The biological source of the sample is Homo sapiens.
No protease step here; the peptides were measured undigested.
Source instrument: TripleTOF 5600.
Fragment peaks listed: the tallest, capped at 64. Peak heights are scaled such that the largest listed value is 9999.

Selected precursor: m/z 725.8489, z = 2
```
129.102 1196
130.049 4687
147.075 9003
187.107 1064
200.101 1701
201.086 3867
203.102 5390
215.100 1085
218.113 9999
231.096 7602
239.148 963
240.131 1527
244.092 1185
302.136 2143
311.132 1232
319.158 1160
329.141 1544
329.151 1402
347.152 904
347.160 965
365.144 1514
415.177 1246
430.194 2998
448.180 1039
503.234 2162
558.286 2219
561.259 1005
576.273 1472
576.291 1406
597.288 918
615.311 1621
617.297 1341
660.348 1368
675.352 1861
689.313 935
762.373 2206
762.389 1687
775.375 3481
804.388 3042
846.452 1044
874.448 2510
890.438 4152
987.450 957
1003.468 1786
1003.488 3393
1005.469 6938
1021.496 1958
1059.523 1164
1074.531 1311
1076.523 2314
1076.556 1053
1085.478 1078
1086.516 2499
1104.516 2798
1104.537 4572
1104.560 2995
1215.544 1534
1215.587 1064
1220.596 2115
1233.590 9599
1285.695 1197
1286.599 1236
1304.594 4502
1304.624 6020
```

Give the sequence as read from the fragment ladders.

Precursor record: m/z 725.8489 | charge 2+ | neutral mass 1449.683 Da.

Here is the y series, read from the C-terminus and starting from water plus a proton (19.018):
y1 147.075: +128.057 = Q
y2 218.113: +71.038 = A
y3 347.160: +129.047 = E
y5 561.259: +214.099 = perhaps D + V (order unknown)
y6 689.313: +128.054 = Q
y? 1021.496: +332.183 = residues left unassigned
y? 1220.596: +199.100 = perhaps A + Q (order unknown)
Subtracting the last y ion from MH+: 230.09 = perhaps E + T, or M + V (order unknown)

b ions, from the N-terminus, starting at a proton (1.007):
b2 231.096: +230.089 = perhaps E + T (order unknown)
b3 302.136: +71.040 = A
b4 430.194: +128.058 = Q
b5 558.286: +128.092 = K
b6 615.311: +57.025 = G
b7 762.373: +147.062 = F
b8 890.438: +128.065 = Q
b9 1005.469: +115.031 = D
b10 1104.537: +99.068 = V
b11 1233.590: +129.053 = E
b12 1304.624: +71.034 = A
Last b -> MH+ - H2O (whole peptide): 128.06 = Q

From these steps alone: [230.089]AQKGFQDVEAQ.

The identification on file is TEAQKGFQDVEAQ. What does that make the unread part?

The gap of 230.089 is TE, calculated 230.090.
Peptide mass: 1449.674 Da (calculated).

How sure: 99%
Annotation: [(130.05, "y1-NH3"), (147.08, "y1"), (201.09, "y2-NH3"), (203.10, "a2"), (218.11, "y2"), (231.10, "b2"), (244.09, "int QD"), (302.14, "b3"), (329.14, "y3-H2O"), (347.16, "y3"), (430.19, "b4"), (503.23, "b9++"), (558.29, "b5"), (561.26, "y5"), (597.29, "b6-H2O"), (615.31, "b6"), (617.30, "b11++"), (689.31, "y6"), (762.37, "b7"), (890.44, "b8"), (987.45, "b9-H2O"), (1003.49, "y9-H2O"), (1005.47, "b9"), (1021.50, "y9"), (1086.52, "b10-H2O"), (1104.54, "b10"), (1215.54, "b11-H2O"), (1220.60, "y11"), (1233.59, "b11"), (1286.60, "b12-H2O"), (1304.62, "b12")]